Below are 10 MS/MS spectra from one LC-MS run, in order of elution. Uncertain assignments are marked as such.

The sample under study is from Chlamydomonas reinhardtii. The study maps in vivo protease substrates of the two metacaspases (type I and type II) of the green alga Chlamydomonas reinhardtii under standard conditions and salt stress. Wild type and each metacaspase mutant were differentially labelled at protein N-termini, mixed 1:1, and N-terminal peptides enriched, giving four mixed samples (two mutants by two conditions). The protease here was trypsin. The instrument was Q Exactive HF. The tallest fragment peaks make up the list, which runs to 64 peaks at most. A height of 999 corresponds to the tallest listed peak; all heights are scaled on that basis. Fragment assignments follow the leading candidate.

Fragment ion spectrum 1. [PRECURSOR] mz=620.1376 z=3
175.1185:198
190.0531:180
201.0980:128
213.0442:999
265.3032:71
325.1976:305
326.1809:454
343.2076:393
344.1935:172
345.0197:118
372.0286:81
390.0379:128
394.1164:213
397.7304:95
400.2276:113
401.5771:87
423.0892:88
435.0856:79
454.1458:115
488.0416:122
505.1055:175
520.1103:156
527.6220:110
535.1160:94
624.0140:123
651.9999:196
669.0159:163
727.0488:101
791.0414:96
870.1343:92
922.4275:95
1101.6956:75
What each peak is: -
Likeliest peptide: no confident match

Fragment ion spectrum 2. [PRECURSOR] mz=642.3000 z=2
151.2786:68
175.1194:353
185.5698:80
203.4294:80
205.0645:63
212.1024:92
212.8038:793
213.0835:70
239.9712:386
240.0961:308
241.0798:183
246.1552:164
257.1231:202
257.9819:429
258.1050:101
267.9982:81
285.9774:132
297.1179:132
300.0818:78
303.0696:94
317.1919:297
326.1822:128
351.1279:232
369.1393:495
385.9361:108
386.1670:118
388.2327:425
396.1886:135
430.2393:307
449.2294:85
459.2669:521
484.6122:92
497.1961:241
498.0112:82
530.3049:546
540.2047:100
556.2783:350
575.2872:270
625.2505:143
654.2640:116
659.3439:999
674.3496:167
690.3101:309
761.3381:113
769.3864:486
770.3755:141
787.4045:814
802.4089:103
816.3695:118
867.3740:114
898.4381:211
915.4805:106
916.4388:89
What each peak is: {"y1 +R": 175.1194, "y5": 659.3439, "y6 +Q": 787.4045, "y7 +Q": 915.4805, "b2 +[Gln->pyro-Glu]-QE": 241.0798, "b3 +Q": 369.1393, "b4 +Q": 497.1961, "b5 +Q": 625.2505, "y6-H2O": 769.3864, "y6-NH3": 770.3755, "y7-NH3": 898.4381, "y7-H2O++": 449.2294, "b3-H2O": 351.1279, "a2": 213.0835, "internal EQQ": 386.1670}
Likeliest peptide: [Gln->pyro-Glu]-QEQQQQDQLR
Posterior probability: 0.70

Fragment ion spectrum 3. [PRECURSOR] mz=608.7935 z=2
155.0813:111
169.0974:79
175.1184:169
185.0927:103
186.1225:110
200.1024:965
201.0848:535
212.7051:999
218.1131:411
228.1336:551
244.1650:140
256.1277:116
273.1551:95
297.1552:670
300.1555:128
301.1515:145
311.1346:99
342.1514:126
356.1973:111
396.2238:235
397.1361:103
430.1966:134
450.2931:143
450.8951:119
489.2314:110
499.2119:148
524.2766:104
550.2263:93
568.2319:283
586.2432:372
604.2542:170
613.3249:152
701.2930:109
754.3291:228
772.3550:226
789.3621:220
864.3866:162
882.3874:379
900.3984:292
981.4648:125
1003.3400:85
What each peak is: {"y2 +QA": 218.1131, "y6": 613.3249, "b3 +AAG": 200.1024, "b4 +T": 301.1515, "b5 +E": 430.1966, "b7 +SS": 604.2542, "b9 +PA": 772.3550, "b10 +Q": 900.3984, "y2-NH3": 201.0848, "y3-NH3": 300.1555, "b6-H2O": 499.2119, "b7-H2O": 586.2432, "b9-H2O": 754.3291, "b10-H2O": 882.3874, "b11-H2O": 981.4648, "a4": 273.1551, "internal PA": 169.0974, "internal SP": 185.0927, "internal QV": 228.1336, "internal SPA": 256.1277, "internal PAQ": 297.1552, "internal PAQV": 396.2238}
Likeliest peptide: AAGTESSPAQVQA
Posterior probability: 0.95

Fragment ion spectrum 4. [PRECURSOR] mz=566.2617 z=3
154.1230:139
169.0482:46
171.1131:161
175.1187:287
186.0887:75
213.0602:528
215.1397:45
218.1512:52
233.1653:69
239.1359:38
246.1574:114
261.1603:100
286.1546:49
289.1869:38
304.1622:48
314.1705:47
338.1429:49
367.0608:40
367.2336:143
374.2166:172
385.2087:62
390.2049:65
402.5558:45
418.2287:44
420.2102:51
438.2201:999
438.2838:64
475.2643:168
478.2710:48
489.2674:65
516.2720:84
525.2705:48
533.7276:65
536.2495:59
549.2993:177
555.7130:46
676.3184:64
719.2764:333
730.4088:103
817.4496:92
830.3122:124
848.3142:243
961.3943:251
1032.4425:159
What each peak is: -
Likeliest peptide: no reliable match

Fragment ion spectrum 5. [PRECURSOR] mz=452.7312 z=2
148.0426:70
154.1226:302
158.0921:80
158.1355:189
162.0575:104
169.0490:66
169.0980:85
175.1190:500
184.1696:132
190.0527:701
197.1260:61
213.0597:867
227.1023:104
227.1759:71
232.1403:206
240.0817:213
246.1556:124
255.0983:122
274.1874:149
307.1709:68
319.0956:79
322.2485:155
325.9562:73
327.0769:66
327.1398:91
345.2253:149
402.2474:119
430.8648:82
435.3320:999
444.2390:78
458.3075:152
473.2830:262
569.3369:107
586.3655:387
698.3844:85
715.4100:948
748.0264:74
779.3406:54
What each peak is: {"y1 +R": 175.1190, "y2 +G": 232.1403, "y3 +L": 345.2253, "y4 +L": 458.3075, "y5 +Q": 586.3655, "y6 +E": 715.4100, "b1 +[Acetyl]-M[Oxidation]": 190.0527, "b2 +E": 319.0956, "y1-NH3": 158.0921, "y5-NH3": 569.3369, "y6-NH3": 698.3844, "b2-CH4SO": 255.0983, "a1": 162.0575, "internal LL": 227.1759}
Likeliest peptide: [Acetyl]-M[Oxidation]EQLLGR
Posterior probability: 0.95

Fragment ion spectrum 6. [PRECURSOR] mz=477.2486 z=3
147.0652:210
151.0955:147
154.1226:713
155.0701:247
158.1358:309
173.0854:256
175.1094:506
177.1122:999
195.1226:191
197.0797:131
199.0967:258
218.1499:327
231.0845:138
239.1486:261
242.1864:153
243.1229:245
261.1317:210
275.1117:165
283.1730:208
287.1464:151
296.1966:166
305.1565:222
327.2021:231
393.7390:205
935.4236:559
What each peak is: -
Likeliest peptide: unknown

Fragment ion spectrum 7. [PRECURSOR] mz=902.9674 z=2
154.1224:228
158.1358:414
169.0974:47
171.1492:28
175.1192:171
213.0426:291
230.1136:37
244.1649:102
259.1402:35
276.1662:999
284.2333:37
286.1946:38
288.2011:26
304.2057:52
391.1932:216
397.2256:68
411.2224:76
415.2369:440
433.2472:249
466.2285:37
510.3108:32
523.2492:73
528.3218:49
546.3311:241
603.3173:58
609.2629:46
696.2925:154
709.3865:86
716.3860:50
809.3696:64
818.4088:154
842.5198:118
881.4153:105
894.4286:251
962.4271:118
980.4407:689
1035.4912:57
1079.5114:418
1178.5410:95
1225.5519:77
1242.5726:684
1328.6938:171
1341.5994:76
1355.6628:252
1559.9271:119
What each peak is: -
Likeliest peptide: unidentified

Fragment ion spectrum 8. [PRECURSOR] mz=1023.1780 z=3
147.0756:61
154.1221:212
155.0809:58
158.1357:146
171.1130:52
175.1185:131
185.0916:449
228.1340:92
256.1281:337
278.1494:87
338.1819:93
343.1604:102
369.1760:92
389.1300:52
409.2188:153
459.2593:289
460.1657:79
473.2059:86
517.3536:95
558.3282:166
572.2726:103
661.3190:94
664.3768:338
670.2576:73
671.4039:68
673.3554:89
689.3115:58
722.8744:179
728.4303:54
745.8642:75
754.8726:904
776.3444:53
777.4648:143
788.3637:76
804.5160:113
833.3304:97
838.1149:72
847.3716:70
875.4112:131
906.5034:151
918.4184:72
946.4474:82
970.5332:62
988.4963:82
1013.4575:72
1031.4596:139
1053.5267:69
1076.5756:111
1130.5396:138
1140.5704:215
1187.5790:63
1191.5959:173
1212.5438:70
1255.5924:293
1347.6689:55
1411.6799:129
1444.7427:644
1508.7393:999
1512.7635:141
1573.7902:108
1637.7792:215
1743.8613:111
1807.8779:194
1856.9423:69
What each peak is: -
Likeliest peptide: no peptide assigned

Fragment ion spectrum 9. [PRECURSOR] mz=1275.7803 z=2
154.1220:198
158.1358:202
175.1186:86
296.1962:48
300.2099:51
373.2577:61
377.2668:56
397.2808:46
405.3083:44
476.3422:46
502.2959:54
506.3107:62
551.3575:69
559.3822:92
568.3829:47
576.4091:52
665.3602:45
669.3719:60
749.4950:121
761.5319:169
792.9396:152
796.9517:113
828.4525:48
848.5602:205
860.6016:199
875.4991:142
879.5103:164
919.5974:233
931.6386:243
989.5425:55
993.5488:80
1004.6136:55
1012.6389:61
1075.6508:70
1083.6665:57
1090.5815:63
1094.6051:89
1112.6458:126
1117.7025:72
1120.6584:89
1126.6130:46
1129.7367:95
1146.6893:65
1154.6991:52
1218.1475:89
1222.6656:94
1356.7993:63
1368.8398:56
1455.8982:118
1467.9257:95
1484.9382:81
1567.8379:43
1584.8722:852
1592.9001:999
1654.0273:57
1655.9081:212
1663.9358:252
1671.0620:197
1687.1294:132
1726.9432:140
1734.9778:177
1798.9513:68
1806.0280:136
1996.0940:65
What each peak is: -
Likeliest peptide: unassigned

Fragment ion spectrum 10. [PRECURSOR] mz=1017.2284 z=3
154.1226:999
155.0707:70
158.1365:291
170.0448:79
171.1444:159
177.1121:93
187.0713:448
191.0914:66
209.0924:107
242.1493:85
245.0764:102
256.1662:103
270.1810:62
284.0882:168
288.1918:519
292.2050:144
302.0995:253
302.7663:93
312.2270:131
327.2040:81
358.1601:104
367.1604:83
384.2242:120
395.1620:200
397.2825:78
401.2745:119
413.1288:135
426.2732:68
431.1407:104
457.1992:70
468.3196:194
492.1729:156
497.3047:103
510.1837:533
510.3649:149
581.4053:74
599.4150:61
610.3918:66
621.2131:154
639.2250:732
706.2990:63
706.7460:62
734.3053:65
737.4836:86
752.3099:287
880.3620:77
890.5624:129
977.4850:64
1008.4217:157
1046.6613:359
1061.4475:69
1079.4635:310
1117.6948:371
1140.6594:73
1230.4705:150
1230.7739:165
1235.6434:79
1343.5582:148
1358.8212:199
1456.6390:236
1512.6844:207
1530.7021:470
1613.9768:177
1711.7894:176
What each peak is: -
Likeliest peptide: unassigned